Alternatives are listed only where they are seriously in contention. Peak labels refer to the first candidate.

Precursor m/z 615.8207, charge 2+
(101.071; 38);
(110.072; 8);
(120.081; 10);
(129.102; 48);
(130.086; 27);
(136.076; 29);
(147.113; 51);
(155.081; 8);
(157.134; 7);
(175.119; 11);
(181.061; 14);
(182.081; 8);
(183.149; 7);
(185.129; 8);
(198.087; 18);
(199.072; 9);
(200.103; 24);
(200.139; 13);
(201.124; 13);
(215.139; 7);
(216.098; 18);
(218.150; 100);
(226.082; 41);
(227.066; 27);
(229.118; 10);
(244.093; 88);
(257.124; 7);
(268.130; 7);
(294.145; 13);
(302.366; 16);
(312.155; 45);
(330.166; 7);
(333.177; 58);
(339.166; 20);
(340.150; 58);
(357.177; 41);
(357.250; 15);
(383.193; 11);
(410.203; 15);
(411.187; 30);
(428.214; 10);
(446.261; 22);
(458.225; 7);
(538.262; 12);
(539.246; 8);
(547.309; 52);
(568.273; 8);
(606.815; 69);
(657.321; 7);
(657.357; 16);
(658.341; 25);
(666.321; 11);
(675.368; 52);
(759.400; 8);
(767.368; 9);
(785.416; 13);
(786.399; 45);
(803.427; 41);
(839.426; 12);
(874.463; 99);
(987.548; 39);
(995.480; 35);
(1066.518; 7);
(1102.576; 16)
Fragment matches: 147.113 = y_1 +K, 218.150 = y_2 +A, 333.177 = y_3 +D, 446.261 = y_4 +I, 547.309 = y_5 +T, 675.368 = y_6 +Q, 803.427 = y_7 +Q, 874.463 = y_8 +A, 987.548 = y_9 +I, 1102.576 = y_10 +D, 244.093 = b_2 +QD, 357.177 = b_3 +I, 428.214 = b_4 +A, 129.102 = y_1-H2O, 130.086 = y_1-NH3, 200.139 = y_2-H2O, 201.124 = y_2-NH3, 657.357 = y_6-H2O, 658.341 = y_6-NH3, 785.416 = y_7-H2O, 786.399 = y_7-NH3, 226.082 = b_2-H2O, 227.066 = b_2-NH3, 339.166 = b_3-H2O, 340.150 = b_3-NH3, 410.203 = b_4-H2O, 411.187 = b_4-NH3, 538.262 = b_5-H2O, 539.246 = b_5-NH3, 666.321 = b_6-H2O, 767.368 = b_7-H2O, 995.480 = b_9-H2O, 1066.518 = b_10-H2O, 101.071 = a_1, 216.098 = a_2, 606.815 = precursor-H2O++, 157.134 = int IA-CO, 185.129 = int IA, 200.103 = int AQ, 215.139 = int TI, 229.118 = int DI, 257.124 = int QQ, 312.155 = int TID-H2O, 330.166 = int TID, 458.225 = int QTID
Putative peptide: QDIAQQTIDAK
Certainty: 0.99
Other contenders: -
PTMs: none; Chemical formula: C51H87N15O20; Theoretical neutral mass: 1229.6252 Da; Explained intensity: 86%; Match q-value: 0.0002; Cleavage: one end was not made by the enzyme

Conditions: Organism(s): Legionella pneumophila. The sample was digested using trypsin. Run on Q Exactive, fragmented with HCD.